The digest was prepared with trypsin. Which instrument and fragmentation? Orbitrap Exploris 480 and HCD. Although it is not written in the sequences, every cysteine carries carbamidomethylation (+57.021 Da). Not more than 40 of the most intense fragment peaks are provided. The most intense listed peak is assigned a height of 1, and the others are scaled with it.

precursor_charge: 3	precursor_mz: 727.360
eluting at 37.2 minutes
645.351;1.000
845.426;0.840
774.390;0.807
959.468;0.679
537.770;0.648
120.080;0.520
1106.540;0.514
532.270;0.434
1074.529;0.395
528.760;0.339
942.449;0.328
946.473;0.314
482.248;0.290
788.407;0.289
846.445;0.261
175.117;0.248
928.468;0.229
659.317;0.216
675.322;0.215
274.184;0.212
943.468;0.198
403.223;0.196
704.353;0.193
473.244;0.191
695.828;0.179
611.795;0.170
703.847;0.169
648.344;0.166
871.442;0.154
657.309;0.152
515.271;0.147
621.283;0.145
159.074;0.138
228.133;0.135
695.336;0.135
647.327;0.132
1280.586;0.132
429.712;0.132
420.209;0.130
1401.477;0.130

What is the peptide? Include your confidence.
#1 EGLTHHISAQFNAELEEVR, probability 99%

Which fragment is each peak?
ion	m/z
y1	175.12
y2	274.18
y3	403.22
y4	532.27
y5	645.35
y6	774.39
y7	845.43
y8	959.47
y9	1106.54
b6	675.32
b7	788.41
b9	946.47
b10	1074.53
b10^2+	537.77
b13^2+	703.85
y8-17	942.45
b6-18	657.31
b9-18	928.47
b10-18^2+	528.76
b12-18^2+	659.32
b13-17^2+	695.34
a2	159.07
F immonium	120.08
b13^2+ M+1	704.35

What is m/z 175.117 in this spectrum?
That's y1 at m/z 175.117, in other words the last residue (R), charge 1+.